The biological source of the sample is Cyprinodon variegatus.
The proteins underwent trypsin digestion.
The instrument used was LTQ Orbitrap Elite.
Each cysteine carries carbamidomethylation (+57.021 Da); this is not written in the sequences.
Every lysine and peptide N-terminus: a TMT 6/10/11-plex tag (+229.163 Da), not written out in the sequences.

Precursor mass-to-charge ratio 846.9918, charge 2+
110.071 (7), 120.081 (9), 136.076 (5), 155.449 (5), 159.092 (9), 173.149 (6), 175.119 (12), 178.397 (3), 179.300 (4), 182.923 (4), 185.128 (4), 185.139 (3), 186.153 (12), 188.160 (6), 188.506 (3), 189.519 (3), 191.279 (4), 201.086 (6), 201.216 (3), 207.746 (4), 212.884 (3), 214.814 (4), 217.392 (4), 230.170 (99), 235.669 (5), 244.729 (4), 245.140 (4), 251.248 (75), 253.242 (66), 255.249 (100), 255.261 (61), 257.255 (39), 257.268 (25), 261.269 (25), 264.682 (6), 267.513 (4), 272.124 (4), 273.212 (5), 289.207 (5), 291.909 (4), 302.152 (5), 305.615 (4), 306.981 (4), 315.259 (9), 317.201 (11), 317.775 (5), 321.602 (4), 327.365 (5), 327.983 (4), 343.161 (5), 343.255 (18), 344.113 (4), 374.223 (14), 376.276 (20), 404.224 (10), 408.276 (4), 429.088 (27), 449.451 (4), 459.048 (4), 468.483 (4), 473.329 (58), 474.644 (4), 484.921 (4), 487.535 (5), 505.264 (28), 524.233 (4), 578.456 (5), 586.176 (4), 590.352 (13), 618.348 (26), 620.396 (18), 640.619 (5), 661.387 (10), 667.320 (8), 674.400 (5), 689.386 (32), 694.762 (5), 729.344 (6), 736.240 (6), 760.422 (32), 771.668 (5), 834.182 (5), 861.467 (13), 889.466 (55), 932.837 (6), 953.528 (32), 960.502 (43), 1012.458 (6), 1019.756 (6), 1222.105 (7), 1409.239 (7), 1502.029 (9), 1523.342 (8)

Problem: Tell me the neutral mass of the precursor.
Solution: That works out to 1691.969 Da: (m/z − 1.00728) × 2.

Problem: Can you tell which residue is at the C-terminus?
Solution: Lysine (K).

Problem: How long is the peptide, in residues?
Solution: 12 residues.

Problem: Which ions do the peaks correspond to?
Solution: 376.276 (y1 +K), 473.329 (y2 +P), 620.396 (y3 +F), 317.201 (b1 +S), 374.223 (b2 +G), 505.264 (b3 +M), 618.348 (b4 +L), 689.386 (b5 +A), 760.422 (b6 +A), 889.466 (b7 +E), 960.502 (b8 +A), 289.207 (a1), 590.352 (a4), 661.387 (a5), 861.467 (a7), 272.124 (int(AAE)), 302.152 (int(GML)), 343.161 (int(AAEA)), 120.081 (Imm-F), 230.170 (cleaved tag)

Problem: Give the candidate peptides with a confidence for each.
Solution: SGMLAAEAIFPK, near certain

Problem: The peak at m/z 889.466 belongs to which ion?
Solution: m/z 889.466: b7, the first 7 residues (SGMLAAE), charge 1+.

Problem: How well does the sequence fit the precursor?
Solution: m/z (calc) = 846.9916; error = +0.3 ppm.

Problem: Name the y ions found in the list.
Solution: y1, y2 and y3.